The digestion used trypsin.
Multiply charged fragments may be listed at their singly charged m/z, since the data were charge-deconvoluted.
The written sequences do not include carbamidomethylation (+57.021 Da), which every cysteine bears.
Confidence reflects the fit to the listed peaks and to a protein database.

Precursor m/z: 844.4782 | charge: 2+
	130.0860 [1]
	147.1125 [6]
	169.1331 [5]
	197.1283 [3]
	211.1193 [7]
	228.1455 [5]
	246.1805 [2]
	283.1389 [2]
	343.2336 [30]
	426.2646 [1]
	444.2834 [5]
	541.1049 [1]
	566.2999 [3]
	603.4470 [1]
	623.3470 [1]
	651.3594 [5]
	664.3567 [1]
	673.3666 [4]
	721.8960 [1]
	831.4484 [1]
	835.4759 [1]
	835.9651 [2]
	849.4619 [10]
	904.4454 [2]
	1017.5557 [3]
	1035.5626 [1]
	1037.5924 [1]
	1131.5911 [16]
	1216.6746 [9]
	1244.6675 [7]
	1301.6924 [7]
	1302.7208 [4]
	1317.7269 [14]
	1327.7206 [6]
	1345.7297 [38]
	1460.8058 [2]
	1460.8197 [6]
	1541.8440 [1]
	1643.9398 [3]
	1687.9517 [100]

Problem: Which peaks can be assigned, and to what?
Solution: 147.1125 is y1 | 246.1805 is y2 | 343.2336 is y3 | 444.2834 is y4 | 1037.5924 is y10 | 1460.8058 is y14 | 228.1455 is b2 | 651.3594 is b6 | 849.4619 is b8 | 1017.5557 is b10 | 1131.5911 is b11 | 566.2999 is b11++ | 1244.6675 is b12 | 1345.7297 is b13 | 673.3666 is b13++ | 721.8960 is b14++ | 1541.8440 is b15 | 130.0860 is y1-NH3 | 426.2646 is y4-H2O | 211.1193 is b2-NH3 | 831.4484 is b8-H2O | 1327.7206 is b13-H2O | 664.3567 is b13-H2O++ | 1216.6746 is a12 | 1317.7269 is a13 | 835.4759 is precursor-H2O++ | 835.9651 is precursor-NH3++ | 1687.9517 is precursor | 169.1331 is int PV-CO | 197.1283 is int PV | 283.1389 is int PAN

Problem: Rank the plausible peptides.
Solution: ARPPTQPTPANITPVK (firm)

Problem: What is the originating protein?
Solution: Pleckstrin homology domain-containing family F member 2 isoform X1 (LOC113494918, A0A7E5VLN8, Trichoplusia ni), residues 219 to 234.